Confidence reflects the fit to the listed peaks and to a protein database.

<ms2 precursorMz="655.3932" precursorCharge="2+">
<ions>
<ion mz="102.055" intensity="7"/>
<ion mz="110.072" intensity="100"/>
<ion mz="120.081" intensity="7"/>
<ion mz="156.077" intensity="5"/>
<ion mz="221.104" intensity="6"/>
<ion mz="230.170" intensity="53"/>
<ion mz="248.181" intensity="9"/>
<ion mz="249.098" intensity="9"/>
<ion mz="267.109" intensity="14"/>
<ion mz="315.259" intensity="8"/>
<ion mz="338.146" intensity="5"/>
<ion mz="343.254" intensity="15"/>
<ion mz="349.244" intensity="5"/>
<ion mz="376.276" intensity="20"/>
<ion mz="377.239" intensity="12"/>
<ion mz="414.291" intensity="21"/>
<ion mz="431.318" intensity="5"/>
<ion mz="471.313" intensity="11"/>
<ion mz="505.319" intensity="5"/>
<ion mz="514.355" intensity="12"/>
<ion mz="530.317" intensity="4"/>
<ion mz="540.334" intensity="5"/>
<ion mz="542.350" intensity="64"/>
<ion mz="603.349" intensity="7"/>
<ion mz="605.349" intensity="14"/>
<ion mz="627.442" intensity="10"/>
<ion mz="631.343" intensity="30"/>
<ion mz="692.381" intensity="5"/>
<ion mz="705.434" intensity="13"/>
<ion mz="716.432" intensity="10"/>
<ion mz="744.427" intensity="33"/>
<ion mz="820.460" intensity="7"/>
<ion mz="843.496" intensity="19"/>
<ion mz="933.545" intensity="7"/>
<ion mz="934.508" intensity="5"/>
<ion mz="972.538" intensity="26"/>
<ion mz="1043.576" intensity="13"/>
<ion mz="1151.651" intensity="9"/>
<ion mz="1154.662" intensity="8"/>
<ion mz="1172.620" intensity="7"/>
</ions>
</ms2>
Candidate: [TMT6plex]-FIN[Deamidated]SLEK[TMT6plex] (prob. 0.60); else [TMT6plex]-FVESIEK[TMT6plex] (prob. 0.40)
The evidence is split between these peptides.
Annotation (first sequence): 376.276 is y1, 505.319 is y2, 705.434 is y4, 820.460 is y5, 933.545 is y6, 377.239 is b1, 605.349 is b3, 692.381 is b4, 934.508 is b6, 349.244 is a1, 102.055 is immonium E, 120.081 is immonium F, 230.170 is intact tag

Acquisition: The sample was sourced from Staphylococcus aureus. Sample conditions: tmt mix: ticagrelor doses and temperatures (2D thermal proteome profiling). The protease here was trypsin. Mass spectrometer: Q Exactive.